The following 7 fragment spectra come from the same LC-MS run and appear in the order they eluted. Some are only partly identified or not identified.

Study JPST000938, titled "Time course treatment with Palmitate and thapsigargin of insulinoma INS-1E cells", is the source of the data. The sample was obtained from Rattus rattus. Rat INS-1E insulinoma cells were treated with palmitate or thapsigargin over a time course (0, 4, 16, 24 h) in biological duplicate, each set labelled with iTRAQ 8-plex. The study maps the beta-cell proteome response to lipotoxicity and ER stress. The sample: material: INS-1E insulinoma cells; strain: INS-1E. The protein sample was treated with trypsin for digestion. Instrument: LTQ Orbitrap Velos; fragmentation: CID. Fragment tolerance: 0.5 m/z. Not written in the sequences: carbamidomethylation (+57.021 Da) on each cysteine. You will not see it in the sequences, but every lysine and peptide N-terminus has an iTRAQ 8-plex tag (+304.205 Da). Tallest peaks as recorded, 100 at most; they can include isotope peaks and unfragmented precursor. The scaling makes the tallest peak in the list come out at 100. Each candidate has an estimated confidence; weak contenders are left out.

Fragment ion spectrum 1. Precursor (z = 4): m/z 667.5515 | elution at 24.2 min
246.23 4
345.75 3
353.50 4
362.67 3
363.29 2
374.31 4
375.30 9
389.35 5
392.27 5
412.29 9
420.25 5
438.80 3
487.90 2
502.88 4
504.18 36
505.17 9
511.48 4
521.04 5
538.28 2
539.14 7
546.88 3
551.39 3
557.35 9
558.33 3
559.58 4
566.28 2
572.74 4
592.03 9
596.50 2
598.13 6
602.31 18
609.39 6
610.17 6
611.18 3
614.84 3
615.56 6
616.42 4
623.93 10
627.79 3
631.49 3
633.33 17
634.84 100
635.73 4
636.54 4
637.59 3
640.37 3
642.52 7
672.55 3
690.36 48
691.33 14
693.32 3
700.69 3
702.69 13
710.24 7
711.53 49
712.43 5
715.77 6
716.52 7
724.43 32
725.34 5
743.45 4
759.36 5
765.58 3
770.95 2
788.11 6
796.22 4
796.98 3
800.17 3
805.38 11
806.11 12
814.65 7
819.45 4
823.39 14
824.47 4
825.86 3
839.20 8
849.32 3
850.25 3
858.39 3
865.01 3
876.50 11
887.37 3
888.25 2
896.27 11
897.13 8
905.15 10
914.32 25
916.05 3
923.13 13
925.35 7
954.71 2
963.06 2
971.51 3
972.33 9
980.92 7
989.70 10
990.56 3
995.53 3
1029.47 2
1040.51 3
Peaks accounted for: none made
Likeliest peptide: no confident match

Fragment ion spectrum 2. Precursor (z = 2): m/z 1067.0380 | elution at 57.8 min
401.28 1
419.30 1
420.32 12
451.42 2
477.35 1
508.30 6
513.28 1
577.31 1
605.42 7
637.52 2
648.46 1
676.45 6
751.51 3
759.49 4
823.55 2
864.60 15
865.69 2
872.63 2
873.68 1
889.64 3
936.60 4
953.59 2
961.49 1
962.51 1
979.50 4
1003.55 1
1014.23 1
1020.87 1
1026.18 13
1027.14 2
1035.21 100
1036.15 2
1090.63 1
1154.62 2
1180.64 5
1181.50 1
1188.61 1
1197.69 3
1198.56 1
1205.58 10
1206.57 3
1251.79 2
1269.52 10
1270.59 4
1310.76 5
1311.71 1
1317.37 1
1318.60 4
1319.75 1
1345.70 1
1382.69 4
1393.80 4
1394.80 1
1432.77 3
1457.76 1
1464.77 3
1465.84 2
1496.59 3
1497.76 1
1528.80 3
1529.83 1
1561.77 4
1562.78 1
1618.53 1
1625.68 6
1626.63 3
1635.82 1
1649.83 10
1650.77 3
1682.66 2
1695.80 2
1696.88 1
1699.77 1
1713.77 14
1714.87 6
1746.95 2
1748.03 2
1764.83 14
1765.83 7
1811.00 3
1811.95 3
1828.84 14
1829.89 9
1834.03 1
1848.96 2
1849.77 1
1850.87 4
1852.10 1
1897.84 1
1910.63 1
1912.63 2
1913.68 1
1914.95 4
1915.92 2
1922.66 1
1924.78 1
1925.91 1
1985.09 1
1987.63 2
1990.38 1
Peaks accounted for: 864.60 [y5], 1713.77 [y12], 420.32 [b1], 1269.52 [b8], 605.42 [b3], 1714.87 [y12 isotope], 1625.68 [b11], 676.45 [b4], 508.30 [y2], 1310.76 [y8], 1180.64 [y7-NH3], 1270.59 [b8 isotope], 979.50 [y6], 936.60 [b6], 1382.69 [b9], 1197.69 [y7], 1496.59 [b10], 1528.80 [y10], 751.51 [y4], 1626.63 [b11 isotope], 1154.62 [b7], 451.42 [y1], 1682.66 [b12], 823.55 [b5], 865.69 [y5 isotope], 1181.50 [y7-NH3 isotope], 1311.71 [y8 isotope], 1497.76 [b10 isotope], 1198.56 [y7 isotope], 1529.83 [y10 isotope]
Likeliest peptide: DGQAM[Oxidation]LW[Dioxidation]DLNEGK
Estimated confidence: 90%
Mods: oxidation on M5 and dioxidation on W7; Theoretical neutral mass: 2132.0669 Da; Error: -2.6 ppm; Bond coverage: 11 of 12; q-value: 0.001

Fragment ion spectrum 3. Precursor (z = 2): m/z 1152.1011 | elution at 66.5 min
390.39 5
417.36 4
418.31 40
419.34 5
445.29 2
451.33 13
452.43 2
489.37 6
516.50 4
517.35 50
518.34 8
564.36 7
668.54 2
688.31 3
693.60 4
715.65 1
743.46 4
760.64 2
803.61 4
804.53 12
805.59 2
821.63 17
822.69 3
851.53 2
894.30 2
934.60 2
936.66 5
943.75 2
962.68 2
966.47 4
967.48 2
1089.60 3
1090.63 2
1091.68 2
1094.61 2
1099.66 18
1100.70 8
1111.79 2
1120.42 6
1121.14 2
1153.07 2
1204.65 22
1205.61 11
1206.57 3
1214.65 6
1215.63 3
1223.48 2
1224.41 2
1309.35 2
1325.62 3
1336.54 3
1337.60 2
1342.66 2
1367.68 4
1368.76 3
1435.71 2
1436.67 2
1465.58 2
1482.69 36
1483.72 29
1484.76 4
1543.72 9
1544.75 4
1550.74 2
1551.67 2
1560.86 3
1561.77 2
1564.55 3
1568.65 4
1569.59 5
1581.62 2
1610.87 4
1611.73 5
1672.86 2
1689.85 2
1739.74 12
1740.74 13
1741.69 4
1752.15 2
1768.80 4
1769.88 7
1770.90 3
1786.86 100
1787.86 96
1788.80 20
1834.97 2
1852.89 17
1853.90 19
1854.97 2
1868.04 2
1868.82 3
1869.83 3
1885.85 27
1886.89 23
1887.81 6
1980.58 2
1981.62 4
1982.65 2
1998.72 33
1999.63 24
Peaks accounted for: 1786.86 [y11], 1787.86 [y11 isotope], 517.35 [b2], 418.31 [b1], 1482.69 [b9], 1483.72 [b9 isotope], 1885.85 [y12], 1886.89 [y12 isotope], 1204.65 [b7], 1853.90 [b12 isotope], 1099.66 [y6], 821.63 [y4], 1852.89 [b12], 1740.74 [b11 isotope], 451.33 [y1], 804.53 [y4-NH3], 1739.74 [b11], 1205.61 [b7 isotope], 1543.72 [y9-NH3], 1100.70 [y6 isotope], 518.34 [b2 isotope], 564.36 [y2], 1769.88 [y11-NH3], 489.37 [a2], 1214.65 [y7], 390.39 [a1], 936.66 [y5], 419.34 [b1 isotope], 1611.73 [b10 isotope], 1768.80 [y11-H2O], 1367.68 [b8], 1544.75 [y9-NH3 isotope], 743.46 [b4], 1610.87 [b10], 1560.86 [y9], 822.69 [y4 isotope], 1215.63 [y7 isotope], 1770.90 [y11-NH3 isotope], 1368.76 [b8 isotope], 1089.60 [b6], 1325.62 [y8-NH3], 805.59 [y4-NH3 isotope], 1561.77 [y9 isotope], 1834.97 [b12-H2O], 452.43 [y1 isotope], 1868.04 [y12-H2O], 1689.85 [y10], 1090.63 [b6 isotope]
Likeliest peptide: IVPEW[Dioxidation]QDYDQEIK
Estimated confidence: 90%
Mods: dioxidation on W5; Theoretical neutral mass: 2302.1943 Da; Error: -2.9 ppm; Bond coverage: 11 of 12; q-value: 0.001

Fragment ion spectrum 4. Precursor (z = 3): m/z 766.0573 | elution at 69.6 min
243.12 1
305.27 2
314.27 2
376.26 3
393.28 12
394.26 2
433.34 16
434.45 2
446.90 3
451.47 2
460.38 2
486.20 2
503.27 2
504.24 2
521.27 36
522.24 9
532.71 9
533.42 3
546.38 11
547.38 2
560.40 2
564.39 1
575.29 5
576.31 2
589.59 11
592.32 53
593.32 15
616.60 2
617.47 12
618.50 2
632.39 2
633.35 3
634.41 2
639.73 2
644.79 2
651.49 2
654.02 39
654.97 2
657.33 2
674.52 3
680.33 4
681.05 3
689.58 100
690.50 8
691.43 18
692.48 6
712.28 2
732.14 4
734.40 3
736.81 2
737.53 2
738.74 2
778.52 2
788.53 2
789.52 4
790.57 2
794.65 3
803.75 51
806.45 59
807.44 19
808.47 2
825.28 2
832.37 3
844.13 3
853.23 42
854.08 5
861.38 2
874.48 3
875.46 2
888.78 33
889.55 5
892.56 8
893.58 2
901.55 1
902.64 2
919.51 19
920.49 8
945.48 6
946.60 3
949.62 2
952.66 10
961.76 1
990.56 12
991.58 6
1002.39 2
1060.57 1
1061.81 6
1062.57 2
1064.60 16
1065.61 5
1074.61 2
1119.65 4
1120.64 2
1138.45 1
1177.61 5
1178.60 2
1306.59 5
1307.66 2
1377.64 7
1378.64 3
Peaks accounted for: 689.58 [b10 2+], 806.45 [y6], 592.32 [y4], 803.75 [b12 2+], 853.23 [b13 2+], 654.02 [b9 2+], 521.27 [y3], 888.78 [b14 2+], 919.51 [y7], 807.44 [y6 isotope], 691.43 [y5], 433.34 [b1], 1064.60 [b7], 593.32 [y4 isotope], 393.28 [y2], 617.47 [b3], 990.56 [y8], 546.38 [b2], 589.59 [b8 2+], 952.66 [b15 2+], 522.24 [y3 isotope], 920.49 [y7 isotope], 892.56 [b5], 1377.64 [b10], 991.58 [y8 isotope], 1061.81 [b16 2+], 692.48 [y5 isotope], 1306.59 [b9], 1065.61 [b7 isotope], 575.29 [y4-NH3], 1177.61 [b8], 1119.65 [y9], 874.48 [b5-H2O], 1378.64 [b10 isotope], 844.13 [b13-H2O 2+], 376.26 [y2-NH3], 394.26 [y2 isotope], 1120.64 [y9 isotope], 547.38 [b2 isotope], 1178.60 [b8 isotope], 460.38 [y7 2+], 618.50 [b3 isotope], 875.46 [b5-H2O isotope], 504.24 [y3-NH3], 503.27 [y3-H2O], 893.58 [b5 isotope], 434.45 [b1 isotope], 1307.66 [b9 isotope], 576.31 [y4-NH3 isotope]
Likeliest peptide: QLAQM[Oxidation]GDLEAIDVAQW[Dioxidation]R
Estimated confidence: 90%
Mods: oxidation on M5 and dioxidation on W16; Theoretical neutral mass: 2295.1472 Da; Error: +1.2 ppm; Bond coverage: 14 of 16; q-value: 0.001

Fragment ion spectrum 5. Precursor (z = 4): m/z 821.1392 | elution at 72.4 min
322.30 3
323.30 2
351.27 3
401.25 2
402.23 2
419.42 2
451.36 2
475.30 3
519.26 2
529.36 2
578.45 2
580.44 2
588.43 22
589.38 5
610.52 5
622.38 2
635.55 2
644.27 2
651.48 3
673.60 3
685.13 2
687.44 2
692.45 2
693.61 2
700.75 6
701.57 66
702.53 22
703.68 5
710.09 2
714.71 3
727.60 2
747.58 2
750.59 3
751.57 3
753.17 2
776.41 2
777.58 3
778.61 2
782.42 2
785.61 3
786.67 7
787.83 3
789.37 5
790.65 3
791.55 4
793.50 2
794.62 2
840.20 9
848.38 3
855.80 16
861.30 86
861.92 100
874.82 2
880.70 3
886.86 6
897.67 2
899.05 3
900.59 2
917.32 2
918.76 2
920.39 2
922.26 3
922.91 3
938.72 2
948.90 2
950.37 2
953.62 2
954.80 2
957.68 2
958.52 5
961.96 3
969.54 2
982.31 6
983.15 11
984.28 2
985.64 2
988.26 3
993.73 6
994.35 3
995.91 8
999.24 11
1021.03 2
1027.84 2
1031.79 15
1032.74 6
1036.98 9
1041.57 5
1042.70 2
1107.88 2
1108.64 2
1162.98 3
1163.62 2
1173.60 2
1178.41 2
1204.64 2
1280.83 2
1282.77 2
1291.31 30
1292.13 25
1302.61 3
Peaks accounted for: 861.30 [y21 3+], 701.57 [b4], 1291.31 [y21 2+], 702.53 [b4 isotope], 588.43 [b3], 1031.79 [y17 2+], 589.38 [b3 isotope], 789.37 [y6-H2O], 958.52 [b6], 475.30 [b2], 644.27 [y5]
Likeliest peptide: LGLIPCNM[Oxidation]VSEIHADDEEMM[Dioxidation]DQLLR
Estimated confidence: 65%
Other possibilities: LGLIPCNM[Oxidation]VSEIHADDEEM[Dioxidation]MDQLLR, 20%
The site of the modification is ambiguous.

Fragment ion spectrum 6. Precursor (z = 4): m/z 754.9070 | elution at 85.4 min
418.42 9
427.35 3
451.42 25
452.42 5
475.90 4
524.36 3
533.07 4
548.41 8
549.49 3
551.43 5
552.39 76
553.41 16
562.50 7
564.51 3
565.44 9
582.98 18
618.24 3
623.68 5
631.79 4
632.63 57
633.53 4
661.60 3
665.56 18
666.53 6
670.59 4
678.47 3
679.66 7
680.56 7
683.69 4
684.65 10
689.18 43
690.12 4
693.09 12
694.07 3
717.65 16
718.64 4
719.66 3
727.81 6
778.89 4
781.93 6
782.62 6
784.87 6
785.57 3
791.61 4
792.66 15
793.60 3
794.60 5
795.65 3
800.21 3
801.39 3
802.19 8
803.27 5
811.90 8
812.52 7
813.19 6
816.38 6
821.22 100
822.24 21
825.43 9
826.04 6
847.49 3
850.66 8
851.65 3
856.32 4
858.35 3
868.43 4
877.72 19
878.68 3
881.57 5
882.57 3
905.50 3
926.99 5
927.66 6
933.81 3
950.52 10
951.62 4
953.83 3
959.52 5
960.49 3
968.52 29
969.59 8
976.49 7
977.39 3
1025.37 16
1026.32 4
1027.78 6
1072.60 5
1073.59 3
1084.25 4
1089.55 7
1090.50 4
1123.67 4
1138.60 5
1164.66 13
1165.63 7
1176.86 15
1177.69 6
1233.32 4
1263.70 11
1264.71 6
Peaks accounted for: 821.22 [y12 2+], 552.39 [y2], 632.63 [b9 2+], 689.18 [b10 2+], 968.52 [b6], 451.42 [y1], 877.72 [y13 2+], 665.56 [y3], 582.98 [b8 2+], 1025.37 [y16 2+], 717.65 [b11 2+], 553.41 [y2 isotope], 1176.86 [b19 2+], 792.66 [y11 2+], 1164.66 [b8], 1263.70 [b9], 684.65 [y9 2+], 950.52 [b6-H2O], 825.43 [b13 2+], 418.42 [b1], 565.44 [b2], 850.66 [y5], 969.59 [b6 isotope], 1165.63 [b8 isotope], 666.53 [y3 isotope], 1264.71 [b9 isotope], 794.60 [b4], 881.57 [b5], 452.42 [y1 isotope], 851.65 [y5 isotope], 882.57 [b5 isotope], 795.65 [b4 isotope]
Likeliest peptide: LFNDSSPVVLGESW[Dioxidation]DALNAITK
Estimated confidence: 85%
Mods: dioxidation on W14; Theoretical neutral mass: 3015.6014 Da; Error: -0.8 ppm; Bond coverage: 14 of 21; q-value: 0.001

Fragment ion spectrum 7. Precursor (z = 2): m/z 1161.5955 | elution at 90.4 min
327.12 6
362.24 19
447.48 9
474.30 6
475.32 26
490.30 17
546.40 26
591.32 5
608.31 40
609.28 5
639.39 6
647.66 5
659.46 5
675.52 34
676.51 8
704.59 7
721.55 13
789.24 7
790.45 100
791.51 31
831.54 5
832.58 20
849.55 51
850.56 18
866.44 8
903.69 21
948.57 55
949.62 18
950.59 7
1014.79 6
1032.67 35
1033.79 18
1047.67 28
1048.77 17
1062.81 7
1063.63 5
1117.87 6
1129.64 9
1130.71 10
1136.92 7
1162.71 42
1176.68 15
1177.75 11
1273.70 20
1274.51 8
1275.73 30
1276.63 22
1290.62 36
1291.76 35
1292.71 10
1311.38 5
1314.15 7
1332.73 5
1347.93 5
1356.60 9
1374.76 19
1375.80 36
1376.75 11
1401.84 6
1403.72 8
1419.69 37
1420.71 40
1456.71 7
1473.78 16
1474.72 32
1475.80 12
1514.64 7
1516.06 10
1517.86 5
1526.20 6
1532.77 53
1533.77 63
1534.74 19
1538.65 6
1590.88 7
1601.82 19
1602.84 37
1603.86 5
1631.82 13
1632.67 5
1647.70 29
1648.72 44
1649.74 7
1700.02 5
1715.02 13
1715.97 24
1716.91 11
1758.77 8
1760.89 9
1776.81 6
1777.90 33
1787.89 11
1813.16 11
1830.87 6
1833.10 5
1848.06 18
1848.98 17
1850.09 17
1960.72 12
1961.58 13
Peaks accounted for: 790.45 [b5], 1533.77 [y12 isotope], 948.57 [y7], 1532.77 [y12], 849.55 [y6], 608.31 [y4], 1420.71 [y11 isotope], 1419.69 [y11], 1290.62 [y10], 1291.76 [y10 isotope], 1032.67 [b7], 675.52 [b4], 791.51 [b5 isotope], 1275.73 [b9], 1647.70 [y13], 1047.67 [y8], 546.40 [b3], 475.32 [b2], 1276.63 [b9 isotope], 903.69 [b6], 1273.70 [y10-NH3], 1374.76 [b10], 362.24 [b1], 1601.82 [b12], 949.62 [y7 isotope], 1848.06 [y15], 1033.79 [b7 isotope], 850.56 [y6 isotope], 490.30 [y3-NH3], 1048.77 [y8 isotope], 1848.98 [y15 isotope], 1473.78 [b11], 1176.68 [y9], 721.55 [y5], 1715.02 [b13], 1177.75 [y9 isotope], 1356.60 [b10-H2O], 1129.64 [b8-NH3], 447.48 [a2], 676.51 [b4 isotope], 1758.77 [y14-H2O], 1274.51 [y10-NH3 isotope], 1456.71 [b11-NH3], 1401.84 [y11-H2O], 1776.81 [y14], 1830.87 [y15-NH3], 831.54 [y6-H2O], 591.32 [y4-NH3], 609.28 [y4 isotope]
Likeliest peptide: GLAEDIENEVVQITW[Dioxidation]NR
Estimated confidence: 85%
Mods: dioxidation on W15; Theoretical neutral mass: 2321.1806 Da; Error: -1.8 ppm; Bond coverage: 13 of 16; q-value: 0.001